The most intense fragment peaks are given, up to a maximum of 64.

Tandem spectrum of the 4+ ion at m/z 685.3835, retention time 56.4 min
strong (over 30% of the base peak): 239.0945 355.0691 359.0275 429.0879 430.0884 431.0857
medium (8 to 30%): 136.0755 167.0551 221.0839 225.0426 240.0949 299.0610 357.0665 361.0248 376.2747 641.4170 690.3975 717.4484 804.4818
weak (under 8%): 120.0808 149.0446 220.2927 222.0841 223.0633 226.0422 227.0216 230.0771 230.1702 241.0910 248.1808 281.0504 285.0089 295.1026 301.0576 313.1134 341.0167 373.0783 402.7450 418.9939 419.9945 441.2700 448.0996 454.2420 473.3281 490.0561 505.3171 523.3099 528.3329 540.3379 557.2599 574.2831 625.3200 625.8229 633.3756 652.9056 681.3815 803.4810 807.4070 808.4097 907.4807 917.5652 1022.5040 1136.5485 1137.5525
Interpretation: [TMT6plex]-VQAIYIPTDNTVVTALESAM[Oxidation]K[TMT6plex]
Probability correct: 90%
Modifications: a TMT 6/10/11-plex tag on the N-terminus, oxidation on M20 and a TMT 6/10/11-plex tag on K21 | Formula: C116[13C]8H206N26[15N]2O38S | Theoretical neutral mass: 2737.4978 Da | Bonds covered: 7 of 20 | Precursor neutral mass: 2737.505 Da | Order not shown by the fragments: V1-A3, P7-E17, S18-A19
What each peak is:
mz,ion
136.0755,immonium Y
230.1702,cleaved tag
376.2747,y1+
523.3099,y2+
528.3329,b3+
641.4170,b4+
681.3815,y4+
804.4818,b5+
917.5652,b6+
Another precursor seems to contribute: [TMT6plex]-DIDSFVDNIIGGAEK[TMT6plex] (3+, m/z 684.38): y2+ 505.3171, y4+ 633.3756, y5+ 690.3975, y6+ 803.4810, b5+ 807.4070

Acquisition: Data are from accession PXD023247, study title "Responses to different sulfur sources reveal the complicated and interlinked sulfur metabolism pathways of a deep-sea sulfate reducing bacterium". The sample was prepared from Oceanidesulfovibrio marinus. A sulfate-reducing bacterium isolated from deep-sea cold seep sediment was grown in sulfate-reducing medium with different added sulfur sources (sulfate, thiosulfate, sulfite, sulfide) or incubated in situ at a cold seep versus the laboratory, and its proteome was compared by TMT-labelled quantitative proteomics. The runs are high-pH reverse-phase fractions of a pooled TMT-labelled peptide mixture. Sample conditions: run type: fraction series; strain: CS1; material: cells. Peptides were generated by digestion with trypsin. The spectra come from Q Exactive Plus, and fragmentation was by HCD.